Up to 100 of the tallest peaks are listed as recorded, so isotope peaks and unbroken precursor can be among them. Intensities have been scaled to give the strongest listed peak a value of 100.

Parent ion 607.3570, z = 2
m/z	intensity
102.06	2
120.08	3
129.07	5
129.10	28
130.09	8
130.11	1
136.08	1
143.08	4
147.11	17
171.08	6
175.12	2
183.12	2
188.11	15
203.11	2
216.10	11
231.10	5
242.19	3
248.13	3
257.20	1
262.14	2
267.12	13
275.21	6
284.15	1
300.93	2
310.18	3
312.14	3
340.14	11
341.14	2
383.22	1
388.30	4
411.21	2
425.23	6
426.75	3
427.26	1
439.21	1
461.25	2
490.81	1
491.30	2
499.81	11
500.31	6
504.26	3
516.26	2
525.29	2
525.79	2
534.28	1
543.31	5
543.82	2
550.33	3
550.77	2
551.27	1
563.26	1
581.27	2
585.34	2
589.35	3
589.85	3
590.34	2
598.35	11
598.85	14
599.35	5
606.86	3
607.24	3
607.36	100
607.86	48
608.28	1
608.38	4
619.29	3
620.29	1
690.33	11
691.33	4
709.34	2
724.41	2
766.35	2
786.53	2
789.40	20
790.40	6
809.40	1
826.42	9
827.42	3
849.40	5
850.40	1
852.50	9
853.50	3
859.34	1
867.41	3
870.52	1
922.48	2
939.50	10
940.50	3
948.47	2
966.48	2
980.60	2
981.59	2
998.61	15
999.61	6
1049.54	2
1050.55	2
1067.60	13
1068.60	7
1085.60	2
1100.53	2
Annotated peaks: 147.11 [y1] | 275.21 [y2] | 388.30 [y3] | 786.53 [y6] | 998.61 [y8] | 499.81 [y8^2+] | 550.33 [y9^2+] | 216.10 [b2] | 826.42 [b7] | 939.50 [b8] | 1067.60 [b9] | 129.10 [y1-H2O] | 130.09 [y1-NH3] | 257.20 [y2-H2O] | 980.60 [y8-H2O] | 981.59 [y8-NH3] | 490.81 [y8-H2O^2+] | 809.40 [b7-NH3] | 922.48 [b8-NH3] | 461.25 [b8-H2O^2+] | 525.29 [b9-H2O^2+] | 525.79 [b9-NH3^2+] | 188.11 [a2] | 598.35 [precursor-H2O^2+] | 598.85 [precursor-NH3^2+] | 607.36 [precursor^2+] | 724.41 [internal-PDRLEL] | 102.06 [immonium E] | 130.11 [y1-H2O 13C] | 500.31 [y8^2+ 13C] | 599.35 [precursor-NH3^2+ 13C] | 607.86 [precursor^2+ 13C] | 827.42 [b7 13C] | 940.50 [b8 13C] | 999.61 [y8 13C] | 1068.60 [b9 13C]
Plausible peptides:
#1 NTPDRLELKK: secure, 98%
Molecular formula: C52H92N16O17
Theoretical neutral mass: 1212.6826 Da
Share of listed intensity explained: 64%
Cleavages seen: 6 of 9
Precursor neutral mass: 1212.699 Da

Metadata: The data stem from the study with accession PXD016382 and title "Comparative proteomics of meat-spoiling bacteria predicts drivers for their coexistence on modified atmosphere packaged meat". Sample details: material: bacterial cells; medium: meat simulation medium; time: exponential growth phase. Cleaved with trypsin. These are HCD spectra acquired on Q Exactive HF-X.